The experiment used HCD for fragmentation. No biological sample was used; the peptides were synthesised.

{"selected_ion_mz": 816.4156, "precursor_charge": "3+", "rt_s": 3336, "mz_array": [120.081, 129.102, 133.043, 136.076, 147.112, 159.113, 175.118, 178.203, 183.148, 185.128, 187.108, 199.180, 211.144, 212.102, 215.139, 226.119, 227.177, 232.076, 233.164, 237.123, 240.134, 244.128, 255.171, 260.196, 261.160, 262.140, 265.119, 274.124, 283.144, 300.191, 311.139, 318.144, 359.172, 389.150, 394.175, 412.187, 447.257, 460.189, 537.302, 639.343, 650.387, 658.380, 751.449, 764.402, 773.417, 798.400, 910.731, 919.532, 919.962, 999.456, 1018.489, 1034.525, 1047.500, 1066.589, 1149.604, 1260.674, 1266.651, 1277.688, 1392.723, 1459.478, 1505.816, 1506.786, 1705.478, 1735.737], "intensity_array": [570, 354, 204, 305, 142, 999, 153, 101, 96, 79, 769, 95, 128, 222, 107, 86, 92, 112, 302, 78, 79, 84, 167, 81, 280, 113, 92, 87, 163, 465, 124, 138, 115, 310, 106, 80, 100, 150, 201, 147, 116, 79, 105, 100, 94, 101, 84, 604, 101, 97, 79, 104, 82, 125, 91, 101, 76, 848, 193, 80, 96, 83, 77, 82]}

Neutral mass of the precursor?
Neutral mass = 3 × (m/z − 1.00728) = 2446.225 Da.

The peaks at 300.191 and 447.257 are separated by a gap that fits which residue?
The gap comes to 147.066. The residue that fits is phenylalanine (F), residue mass 147.068.

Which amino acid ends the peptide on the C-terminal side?
That is lysine (K).

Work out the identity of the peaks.
147.112,y1
262.140,y2
537.302,y4
650.387,y5
751.449,y6
919.532,y8
1066.589,y9
1277.688,y11
639.343,y11^2
1392.723,y12
1505.816,y13
187.108,b2
300.191,b3
447.257,b4
129.102,y1-H2O
244.128,y2-H2O
1260.674,y11-NH3
764.402,b7-H2O
159.113,a2
212.102,internal PN
215.139,internal TL
232.076,internal AC[+57.0215]
233.164,internal LF-CO
237.123,internal YT-CO
261.160,internal LF
265.119,internal YT
274.124,internal C[+57.0215]L
283.144,internal FY-CO
311.139,internal FY
359.172,internal PNF
389.150,internal C[+57.0215]LD
394.175,internal FYT-H2O
412.187,internal FYT
460.189,internal AC[+57.0215]LD
120.081,F immonium
133.043,C(cam) immonium
136.076,Y immonium

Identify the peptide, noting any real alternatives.
SVLFYTAC[+57.0215]LDPNFPATLFKDK
How sure: 99%

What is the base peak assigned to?
That's a2 at m/z 159.113, in other words the first 2 residues (SV), charge 1+, minus CO.

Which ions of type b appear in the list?
b2, b3 and b4.